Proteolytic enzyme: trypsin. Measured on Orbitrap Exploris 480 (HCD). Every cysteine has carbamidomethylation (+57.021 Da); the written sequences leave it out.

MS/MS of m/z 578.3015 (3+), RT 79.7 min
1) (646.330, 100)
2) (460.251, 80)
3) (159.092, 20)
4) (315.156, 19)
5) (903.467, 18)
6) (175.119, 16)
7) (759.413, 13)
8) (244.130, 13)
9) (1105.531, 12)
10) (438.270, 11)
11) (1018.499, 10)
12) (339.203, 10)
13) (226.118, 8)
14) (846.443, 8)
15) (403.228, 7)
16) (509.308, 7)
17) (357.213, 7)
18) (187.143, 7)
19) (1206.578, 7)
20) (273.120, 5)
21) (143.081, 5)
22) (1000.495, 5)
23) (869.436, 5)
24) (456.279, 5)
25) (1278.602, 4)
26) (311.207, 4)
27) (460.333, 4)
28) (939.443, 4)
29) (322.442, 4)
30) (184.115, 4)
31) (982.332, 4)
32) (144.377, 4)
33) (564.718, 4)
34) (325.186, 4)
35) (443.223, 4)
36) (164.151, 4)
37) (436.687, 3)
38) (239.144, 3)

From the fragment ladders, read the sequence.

In neutral form, the 3+ precursor at m/z 578.3015 has a mass of 1731.883 Da.

y series, read from the C-terminus, starting from water plus a proton (19.018):
y1 175.119: +156.101 = R
y3 403.228: +228.109 = maybe D + L/I, or E + V, or M + P; order not shown
y4 460.251: +57.023 = G
y5 646.330: +186.079 = W
y6 759.413: +113.083 = L/I
y7 846.443: +87.030 = S
y8 903.467: +57.024 = G
y9 1018.499: +115.032 = D
y10 1105.531: +87.032 = S
y11 1206.578: +101.047 = T
Last y -> MH+ (whole peptide): 526.31 = a stretch of undetermined residues

b fragments, read from the N-terminus, starting with one proton (1.007):
b2 143.081: +142.074 = a mass that would fit A + A
b3 244.130: +101.049 = T
b4 357.213: +113.083 = L/I
b5 456.279: +99.066 = V

Between the cleavages of b 456.279 and y 1206.578, by the precursor mass: 71.04 = A

So far the sequence reads (142.074 Da)TLVATSDGSLWG(228.109 Da)R, with masses in place of the unread parts. Mass does not tell L from I, so L stands for either.

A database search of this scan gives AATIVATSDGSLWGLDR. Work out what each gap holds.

142.074 Da is AA, whose residues add up to 142.074.
228.109 Da is LD, whose residues add up to 228.111.
Whole peptide: calculated 1731.879 Da, measured 1731.883.

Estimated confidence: firm
Explained peaks: 175.119 = y1 | 403.228 = y3 | 460.251 = y4 | 646.330 = y5 | 759.413 = y6 | 846.443 = y7 | 903.467 = y8 | 1018.499 = y9 | 1105.531 = y10 | 1206.578 = y11 | 143.081 = b2 | 244.130 = b3 | 357.213 = b4 | 456.279 = b5 | 273.120 = y2-NH3 | 443.223 = y4-NH3 | 315.156 = y5-NH3^2 | 1000.495 = y9-H2O | 226.118 = b3-H2O | 339.203 = b4-H2O | 438.270 = b5-H2O | 509.308 = b6-H2O | 869.436 = b10-H2O | 159.092 = immonium W